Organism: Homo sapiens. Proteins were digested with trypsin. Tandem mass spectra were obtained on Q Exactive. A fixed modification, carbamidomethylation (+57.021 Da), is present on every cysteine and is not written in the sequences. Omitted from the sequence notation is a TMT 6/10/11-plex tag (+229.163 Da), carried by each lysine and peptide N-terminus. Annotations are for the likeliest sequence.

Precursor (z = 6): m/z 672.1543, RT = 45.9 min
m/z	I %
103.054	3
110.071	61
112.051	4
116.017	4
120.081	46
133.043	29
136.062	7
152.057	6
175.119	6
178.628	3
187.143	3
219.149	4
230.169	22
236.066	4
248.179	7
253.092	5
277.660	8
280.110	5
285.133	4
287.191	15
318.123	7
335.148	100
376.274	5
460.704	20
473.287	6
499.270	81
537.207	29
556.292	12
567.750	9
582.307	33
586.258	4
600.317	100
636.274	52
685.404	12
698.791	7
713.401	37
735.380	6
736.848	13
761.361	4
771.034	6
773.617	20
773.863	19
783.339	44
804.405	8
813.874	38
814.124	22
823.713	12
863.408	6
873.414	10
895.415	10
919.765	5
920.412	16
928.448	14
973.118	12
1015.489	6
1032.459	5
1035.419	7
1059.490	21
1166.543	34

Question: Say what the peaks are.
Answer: {"175.119": "y1 +R", "335.148": "y2 +C", "537.207": "y4 +SD", "636.274": "y5 +V", "783.339": "y6 +F", "920.412": "y7 +H", "460.704": "y7^2+", "1035.419": "y8 +D", "567.750": "y9^2+ +V", "698.791": "y11^2+ +FD", "287.191": "b1 +G", "499.270": "b3 +PD", "600.317": "b4 +T", "713.401": "b5 +L", "804.405": "b10^2+", "318.123": "y2-17", "582.307": "b4-18", "685.404": "a5", "253.092": "int. DH", "285.133": "int. HF", "473.287": "int. DK", "735.380": "int. FDKD", "110.071": "immonium H", "120.081": "immonium F", "133.043": "immonium C(cam)", "230.169": "whole tag"}

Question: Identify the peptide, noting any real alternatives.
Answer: {"GPDTLCFDKDEFM[Oxidation]KEDFDVDHFVSDCR": "almost certain"}

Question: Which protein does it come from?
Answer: Conserved oligomeric Golgi complex subunit 2 (COG2, Q14746), residues 11 to 37.

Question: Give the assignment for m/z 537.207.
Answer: The ion at m/z 537.207 is y4, corresponding to the last 4 residues (SDCR), charge 1+.